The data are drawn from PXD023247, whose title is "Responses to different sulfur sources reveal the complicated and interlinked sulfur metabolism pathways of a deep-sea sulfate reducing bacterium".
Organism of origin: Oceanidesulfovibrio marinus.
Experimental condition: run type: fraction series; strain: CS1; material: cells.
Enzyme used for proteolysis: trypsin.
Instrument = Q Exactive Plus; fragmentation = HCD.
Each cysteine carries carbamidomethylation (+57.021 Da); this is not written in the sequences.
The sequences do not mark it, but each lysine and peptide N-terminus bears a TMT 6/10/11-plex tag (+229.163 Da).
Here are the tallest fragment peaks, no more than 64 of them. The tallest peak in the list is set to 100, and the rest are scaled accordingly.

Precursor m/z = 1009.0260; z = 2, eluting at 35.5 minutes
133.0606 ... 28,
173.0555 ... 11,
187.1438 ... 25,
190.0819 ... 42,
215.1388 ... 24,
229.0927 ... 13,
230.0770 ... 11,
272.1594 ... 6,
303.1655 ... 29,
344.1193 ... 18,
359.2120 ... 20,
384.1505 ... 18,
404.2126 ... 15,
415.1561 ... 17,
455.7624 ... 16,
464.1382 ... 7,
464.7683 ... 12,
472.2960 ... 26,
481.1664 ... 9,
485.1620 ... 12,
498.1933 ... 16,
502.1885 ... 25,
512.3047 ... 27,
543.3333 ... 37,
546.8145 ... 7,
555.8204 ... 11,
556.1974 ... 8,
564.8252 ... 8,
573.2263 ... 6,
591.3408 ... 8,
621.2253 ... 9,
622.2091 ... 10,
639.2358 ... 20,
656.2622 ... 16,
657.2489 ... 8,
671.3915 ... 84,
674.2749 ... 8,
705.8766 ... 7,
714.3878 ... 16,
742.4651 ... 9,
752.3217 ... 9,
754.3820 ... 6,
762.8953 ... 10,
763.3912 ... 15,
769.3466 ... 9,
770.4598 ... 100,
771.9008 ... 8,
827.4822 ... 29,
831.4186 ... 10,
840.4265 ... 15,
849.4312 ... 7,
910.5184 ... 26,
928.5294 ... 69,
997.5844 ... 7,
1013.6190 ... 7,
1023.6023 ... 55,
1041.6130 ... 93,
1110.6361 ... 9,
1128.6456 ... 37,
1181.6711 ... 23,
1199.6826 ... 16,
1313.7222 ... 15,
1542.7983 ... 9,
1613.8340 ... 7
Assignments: 133.0606 = y1 | 190.0819 = y2 | 303.1655 = y3 | 404.2126 = y4 | 359.2120 = b1 | 472.2960 = b2 | 543.3333 = b3 | 671.3915 = b4 | 770.4598 = b5 | 827.4822 = b6 | 928.5294 = b7 | 1041.6130 = b8 | 1128.6456 = b9 | 1199.6826 = b10 | 1313.7222 = b11 | 1542.7983 = b13 | 1613.8340 = b14 | 173.0555 = y2-NH3 | 910.5184 = b7-H2O | 1023.6023 = b8-H2O | 1110.6361 = b9-H2O | 1181.6711 = b10-H2O | 742.4651 = a5 | 1013.6190 = a8 | 187.1438 = int TI-CO | 215.1388 = int TI | 229.0927 = int NN | 230.0770 = int ND | 272.1594 = int GTI | 344.1193 = int NND | 415.1561 = int ANND
Sequence: EIAQVGTISANNDATIGN
ID confidence: 99%
Molecular formula: C81[13C]4H142N23[15N]O32 | Monoisotopic mass: 2016.0327 Da | Error: +2.4 ppm | Cleavages seen: 16 of 17 | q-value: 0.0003 | Measured neutral mass: 2016.037 Da | Cleavage: one end was not made by the enzyme | Order taken from the database: N12-D13